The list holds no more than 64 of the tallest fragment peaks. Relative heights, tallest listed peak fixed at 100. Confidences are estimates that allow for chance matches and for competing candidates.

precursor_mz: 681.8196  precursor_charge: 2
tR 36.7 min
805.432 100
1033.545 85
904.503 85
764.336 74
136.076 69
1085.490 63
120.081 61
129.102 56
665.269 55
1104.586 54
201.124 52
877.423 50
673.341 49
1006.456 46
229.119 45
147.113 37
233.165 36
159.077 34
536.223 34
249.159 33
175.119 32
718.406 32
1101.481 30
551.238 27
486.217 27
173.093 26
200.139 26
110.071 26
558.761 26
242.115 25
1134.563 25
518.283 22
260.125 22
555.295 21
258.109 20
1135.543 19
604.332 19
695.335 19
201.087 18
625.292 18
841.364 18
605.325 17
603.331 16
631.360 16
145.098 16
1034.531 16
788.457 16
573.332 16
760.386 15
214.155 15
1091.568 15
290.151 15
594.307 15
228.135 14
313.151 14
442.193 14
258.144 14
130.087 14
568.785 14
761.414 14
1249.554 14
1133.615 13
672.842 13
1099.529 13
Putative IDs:
#1 DLQELVESC[+57.0215]GGR (99%)
Mass error: +0.1 ppm | Stretches of unproven order: D1-L2, S8-G11
Annotated peaks: 175.119 is y1; 536.223 is y5; 665.269 is y6; 764.336 is y7; 877.423 is y8; 1006.456 is y9; 229.119 is b2; 486.217 is b4; 558.761 is y10-H2O++; 201.124 is a2
Probably co-isolated: TGTAEVSSILEEK, 2+, precursor 682.35. Ions: 147.113 is y1; 159.077 is b2; 260.125 is b3; 518.283 is y4; 805.432 is y7; 904.503 is y8; 1033.545 is y9

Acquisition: Biological source: Scophthalmus maximus. Sample conditions: material: liver lipid droplets; time: 48 hours post-injection; treatment: PBS injection (control). Protease: trypsin. Which instrument and fragmentation? Q Exactive HF and HCD.